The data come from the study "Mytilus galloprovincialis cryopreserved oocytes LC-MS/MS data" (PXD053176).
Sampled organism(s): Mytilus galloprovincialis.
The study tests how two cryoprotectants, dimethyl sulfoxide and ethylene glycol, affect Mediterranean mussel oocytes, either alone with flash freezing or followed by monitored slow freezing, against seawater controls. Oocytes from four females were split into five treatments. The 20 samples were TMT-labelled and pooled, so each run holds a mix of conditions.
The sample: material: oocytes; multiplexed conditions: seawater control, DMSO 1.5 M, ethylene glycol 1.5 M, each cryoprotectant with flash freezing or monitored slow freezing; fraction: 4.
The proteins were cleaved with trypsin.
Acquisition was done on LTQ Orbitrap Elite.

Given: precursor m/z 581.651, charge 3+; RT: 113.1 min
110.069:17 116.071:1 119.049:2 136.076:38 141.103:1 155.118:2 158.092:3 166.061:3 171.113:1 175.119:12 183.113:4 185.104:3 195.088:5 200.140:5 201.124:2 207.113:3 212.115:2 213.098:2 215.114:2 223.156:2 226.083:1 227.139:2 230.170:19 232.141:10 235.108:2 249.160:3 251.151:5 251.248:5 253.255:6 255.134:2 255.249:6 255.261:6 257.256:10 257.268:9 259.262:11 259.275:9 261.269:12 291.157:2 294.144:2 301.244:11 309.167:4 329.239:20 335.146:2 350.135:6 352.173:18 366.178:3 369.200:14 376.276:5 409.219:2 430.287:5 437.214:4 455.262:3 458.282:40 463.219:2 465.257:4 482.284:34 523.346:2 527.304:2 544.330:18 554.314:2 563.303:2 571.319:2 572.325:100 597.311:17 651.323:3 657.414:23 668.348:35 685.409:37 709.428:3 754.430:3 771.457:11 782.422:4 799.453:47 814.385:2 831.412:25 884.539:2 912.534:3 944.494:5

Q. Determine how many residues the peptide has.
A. Length: 13 residues.

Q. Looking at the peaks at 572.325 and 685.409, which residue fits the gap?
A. Delta = 113.084; match: leucine or isoleucine (L/I) (residue mass 113.084).

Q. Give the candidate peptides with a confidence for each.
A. [+229.1629]-VENLNLYADIHGR (near certain, 99%)

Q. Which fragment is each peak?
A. b3 = 572.325, b5 = 799.453, b2 = 458.282, immonium Y = 136.076, b4 = 685.409, y6 = 668.348, y4 = 482.284, y7 = 831.412, a4 = 657.414, b1 = 329.239, cleaved tag = 230.170, a3 = 544.330, y3-NH3 = 352.173, y5 = 597.311, immonium H = 110.069, y3 = 369.200, y1 = 175.119, a5 = 771.457, a1 = 301.244, y2 = 232.141, internal YAD = 350.135, internal IH = 251.151, y8 = 944.494, internal HG = 195.088, a2 = 430.287, y4-NH3 = 465.257, b5-NH3 = 782.422, internal ADIH = 437.214, y1-NH3 = 158.092, internal NLNL = 455.262, y6-NH3 = 651.323, b6 = 912.534, internal DIH = 366.178, y3(2+) = 185.104, internal YA-CO = 207.113, y7-NH3 = 814.385, a6 = 884.539, b3-H2O = 554.314, y2-NH3 = 215.114, internal YA = 235.108, internal LYAD = 463.219, internal IH-CO = 223.156

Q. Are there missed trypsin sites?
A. There are none.

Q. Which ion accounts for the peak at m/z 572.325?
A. The peak at m/z 572.325 is b3: the first 3 residues (VEN), charge 1+.